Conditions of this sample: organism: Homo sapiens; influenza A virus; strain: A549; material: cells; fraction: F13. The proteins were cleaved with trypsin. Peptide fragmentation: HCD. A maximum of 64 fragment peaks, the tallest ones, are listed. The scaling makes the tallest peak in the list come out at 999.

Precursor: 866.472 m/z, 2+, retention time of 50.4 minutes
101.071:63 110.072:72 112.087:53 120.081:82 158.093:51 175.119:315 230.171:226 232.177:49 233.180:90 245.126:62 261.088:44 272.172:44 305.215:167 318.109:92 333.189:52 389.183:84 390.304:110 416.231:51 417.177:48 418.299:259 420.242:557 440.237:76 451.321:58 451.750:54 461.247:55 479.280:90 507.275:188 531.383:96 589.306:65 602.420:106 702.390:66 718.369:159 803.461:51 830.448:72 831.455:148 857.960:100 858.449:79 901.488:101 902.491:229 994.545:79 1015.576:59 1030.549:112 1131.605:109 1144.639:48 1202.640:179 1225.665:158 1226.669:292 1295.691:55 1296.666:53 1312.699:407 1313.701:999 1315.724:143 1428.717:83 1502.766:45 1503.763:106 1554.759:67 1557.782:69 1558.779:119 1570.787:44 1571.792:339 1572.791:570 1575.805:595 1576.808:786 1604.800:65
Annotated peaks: y1+ (175.119), y3+ (333.189), y4+ (461.247), y5+ (589.306), y6+ (702.390), y7+ (830.448), y8+ (901.488), y11+ (1225.665), y12+ (1312.699), b1+ (420.242), b2+ (507.275), b4+ (718.369), b5+ (831.455), b6+ (902.491), b7+ (1030.549), y1-NH3+ (158.093), y2-NH3+ (245.126), a2+ (479.280), a5+ (803.461), precursor-NH3++ (857.960), imm(Q) (101.071), imm(R-NH3) (112.087), intact tag (305.215)
First choice: [TMTpro]-DSPNLAQLQQASR [0.99]
Modified residues: a TMTpro tag on the N-terminus | Calculated monoisotopic mass: 1730.9236 Da | Share of listed intensity explained: 33% | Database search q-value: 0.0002 | Source protein: Huntingtin-interacting protein 1 (HIP1, O00291) | Protein positions: 928-940